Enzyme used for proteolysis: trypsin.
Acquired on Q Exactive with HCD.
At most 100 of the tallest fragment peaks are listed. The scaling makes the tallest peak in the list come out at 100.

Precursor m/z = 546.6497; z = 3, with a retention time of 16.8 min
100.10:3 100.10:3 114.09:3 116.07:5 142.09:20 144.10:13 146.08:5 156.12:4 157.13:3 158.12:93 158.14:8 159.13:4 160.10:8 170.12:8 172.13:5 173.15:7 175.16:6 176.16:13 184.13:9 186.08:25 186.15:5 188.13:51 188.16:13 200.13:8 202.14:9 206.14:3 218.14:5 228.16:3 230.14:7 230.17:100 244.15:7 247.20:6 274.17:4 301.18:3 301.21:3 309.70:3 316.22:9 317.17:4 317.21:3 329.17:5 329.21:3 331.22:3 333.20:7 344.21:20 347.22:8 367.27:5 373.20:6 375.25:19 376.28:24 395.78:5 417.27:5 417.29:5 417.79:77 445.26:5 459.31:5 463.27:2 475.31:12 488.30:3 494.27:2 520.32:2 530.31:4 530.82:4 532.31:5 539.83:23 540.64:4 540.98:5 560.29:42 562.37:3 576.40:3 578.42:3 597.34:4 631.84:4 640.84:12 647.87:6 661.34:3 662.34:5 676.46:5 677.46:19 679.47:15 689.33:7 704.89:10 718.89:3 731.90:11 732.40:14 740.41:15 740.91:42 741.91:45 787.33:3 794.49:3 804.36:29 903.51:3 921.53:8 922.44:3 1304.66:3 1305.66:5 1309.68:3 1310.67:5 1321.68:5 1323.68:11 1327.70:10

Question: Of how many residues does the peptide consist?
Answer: Peptide length = 8 residues.

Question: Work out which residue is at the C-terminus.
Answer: Lysine [K].

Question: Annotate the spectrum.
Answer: 376.28 = y1, 367.27 = y2^2+, 417.79 = y3^2+, 475.31 = y4^2+, 539.83 = y5^2+, 597.34 = y6^2+, 647.87 = y7^2+, 344.21 = b1, 445.26 = b2, 560.29 = b3, 689.33 = b4, 804.36 = b5, 631.84 = b7^2+, 530.82 = y5-18^2+, 787.33 = b5-17, 316.22 = a1, 417.27 = a2, 661.34 = a4, 540.64 = precursor-18^3+, 540.98 = precursor-17^3+, 230.17 = whole tag

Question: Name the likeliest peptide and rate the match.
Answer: (+229.16)-NTDEDTK(+229.16)K(+229.16)
Est. probability: 99%

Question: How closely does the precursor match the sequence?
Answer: By calculation the m/z is 546.6486, which means an error of +2.0 ppm.

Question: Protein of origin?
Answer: UTP--glucose-1-phosphate uridylyltransferase (Ugp2, Q91ZJ5), residues 166 to 173.